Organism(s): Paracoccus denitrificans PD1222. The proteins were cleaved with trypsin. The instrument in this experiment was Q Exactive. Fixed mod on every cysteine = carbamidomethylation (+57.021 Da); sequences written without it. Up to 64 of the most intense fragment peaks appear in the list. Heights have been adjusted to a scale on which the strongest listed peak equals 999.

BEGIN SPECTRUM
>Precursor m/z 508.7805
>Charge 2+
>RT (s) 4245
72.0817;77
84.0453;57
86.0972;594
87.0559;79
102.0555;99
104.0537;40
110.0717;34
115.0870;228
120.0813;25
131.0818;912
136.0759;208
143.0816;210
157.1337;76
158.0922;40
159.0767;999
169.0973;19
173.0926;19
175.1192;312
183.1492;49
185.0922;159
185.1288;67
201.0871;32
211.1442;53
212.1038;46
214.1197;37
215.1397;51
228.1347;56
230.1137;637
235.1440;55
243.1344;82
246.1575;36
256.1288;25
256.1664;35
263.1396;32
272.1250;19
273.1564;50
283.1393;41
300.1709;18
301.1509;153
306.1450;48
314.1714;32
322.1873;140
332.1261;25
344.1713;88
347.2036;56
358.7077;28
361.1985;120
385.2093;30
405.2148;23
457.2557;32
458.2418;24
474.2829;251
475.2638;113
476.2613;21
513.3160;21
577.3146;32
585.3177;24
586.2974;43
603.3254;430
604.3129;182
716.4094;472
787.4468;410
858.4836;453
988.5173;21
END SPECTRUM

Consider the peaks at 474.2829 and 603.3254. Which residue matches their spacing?
The step is 129.0425; glutamate (E) has residue mass 129.0426 and matches it.

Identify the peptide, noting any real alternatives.
* SAAALELWR	confident, 99%

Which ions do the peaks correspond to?
84.05: imm. E-H2O; 86.10: imm. L/I; 102.06: imm. E; 115.09: internal AA-CO; 131.08: a2; 143.08: internal AA; 157.13: internal AL-CO; 158.09: y1-NH3; 159.08: b2; 175.12: y1; 185.13: internal AL; 212.10: b3-H2O; 214.12: internal AAA; 215.14: internal LE-CO; 230.11: b3; 243.13: internal LE; 256.17: internal AAL; 273.16: a4; 283.14: b4-H2O; 300.17: internal LW; 301.15: b4; 314.17: internal ALE; 344.17: y2-NH3; 358.71: y5++; 361.20: y2; 385.21: internal AALE; 457.26: y3-NH3; 474.28: y3; 585.32: y4-H2O; 586.30: y4-NH3; 603.33: y4; 716.41: y5; 787.45: y6; 858.48: y7